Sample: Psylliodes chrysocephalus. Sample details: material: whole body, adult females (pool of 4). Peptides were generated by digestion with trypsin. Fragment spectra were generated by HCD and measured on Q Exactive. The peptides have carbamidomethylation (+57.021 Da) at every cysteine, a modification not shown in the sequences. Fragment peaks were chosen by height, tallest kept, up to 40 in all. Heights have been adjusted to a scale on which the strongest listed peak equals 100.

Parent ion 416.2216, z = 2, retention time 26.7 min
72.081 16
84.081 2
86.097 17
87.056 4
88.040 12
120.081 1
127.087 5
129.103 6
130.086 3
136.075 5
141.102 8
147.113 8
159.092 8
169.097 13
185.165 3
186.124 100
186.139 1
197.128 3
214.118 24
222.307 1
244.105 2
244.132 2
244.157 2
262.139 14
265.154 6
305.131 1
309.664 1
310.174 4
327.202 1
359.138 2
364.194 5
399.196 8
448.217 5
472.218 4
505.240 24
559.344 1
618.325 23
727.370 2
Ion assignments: 147.113 (y1), 262.139 (y2), 448.217 (y3), 505.240 (y4), 618.325 (y5), 309.664 (y5^2+), 214.118 (b2), 327.202 (b3), 129.103 (y1-H2O), 130.086 (y1-NH3), 244.132 (y2-H2O), 310.174 (b3-NH3), 87.056 (a1), 186.124 (a2), 472.218 (int(IGWD)), 72.081 (imm V), 84.081 (imm K-NH3), 86.097 (imm L/I), 88.040 (imm D), 159.092 (imm W)
Interpretation: NVIGWDK
Reliability: secure
Elemental formula: C38H58N10O11
Calculated monoisotopic mass: 830.4287 Da
Error: -0.0 ppm
Taxon: Psylliodes chrysocephalus
Observed mass: 830.429 Da
Order taken from the database: N1-V2